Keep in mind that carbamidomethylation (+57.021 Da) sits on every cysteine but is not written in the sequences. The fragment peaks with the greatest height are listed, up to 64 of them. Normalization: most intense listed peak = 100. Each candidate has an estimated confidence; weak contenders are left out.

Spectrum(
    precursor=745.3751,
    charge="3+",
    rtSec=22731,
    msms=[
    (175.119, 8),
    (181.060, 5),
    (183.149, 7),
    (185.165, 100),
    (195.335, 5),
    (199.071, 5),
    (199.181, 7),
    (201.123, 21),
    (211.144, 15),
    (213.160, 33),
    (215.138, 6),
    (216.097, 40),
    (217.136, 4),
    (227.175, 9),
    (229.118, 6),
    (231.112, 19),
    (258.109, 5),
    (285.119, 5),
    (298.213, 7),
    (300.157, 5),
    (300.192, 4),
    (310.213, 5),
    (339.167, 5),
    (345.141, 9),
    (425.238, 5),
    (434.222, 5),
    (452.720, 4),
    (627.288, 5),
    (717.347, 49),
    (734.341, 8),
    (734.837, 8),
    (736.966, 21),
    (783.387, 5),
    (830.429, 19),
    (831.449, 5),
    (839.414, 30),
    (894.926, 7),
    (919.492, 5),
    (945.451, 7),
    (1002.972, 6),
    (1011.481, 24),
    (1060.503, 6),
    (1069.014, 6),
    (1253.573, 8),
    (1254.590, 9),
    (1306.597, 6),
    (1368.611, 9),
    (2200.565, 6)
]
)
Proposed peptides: {"VLSQEPLVDGHNDLPWQMR": 0.99}
Modifications: none
Theoretical neutral mass: 2233.0950 Da
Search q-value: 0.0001
Assignments: 175.119 is y1, 434.222 is y3, 717.347 is y5, 830.429 is y6, 945.451 is y7, 1253.573 is y10, 627.288 is y10^2, 1368.611 is y11, 734.341 is y12^2, 839.414 is y14^2, 1011.481 is y17^2, 213.160 is b2, 300.192 is b3, 894.926 is y15-H2O^2, 1002.972 is y17-NH3^2, 185.165 is a2, 183.149 is internal PL-CO, 201.123 is internal LS, 211.144 is internal PL, 216.097 is internal SQ, 229.118 is internal DL, 258.109 is internal QE, 310.213 is internal PLV, 345.141 is internal SQE, 425.238 is internal PLVD, 734.837 is y12^2+i

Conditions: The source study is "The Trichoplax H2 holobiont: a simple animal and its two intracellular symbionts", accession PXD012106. The sample is from Trichoplax sp. H2. Experimental condition: material: whole animals. Protease: trypsin. MS instrument: Q Exactive | fragmentation: HCD.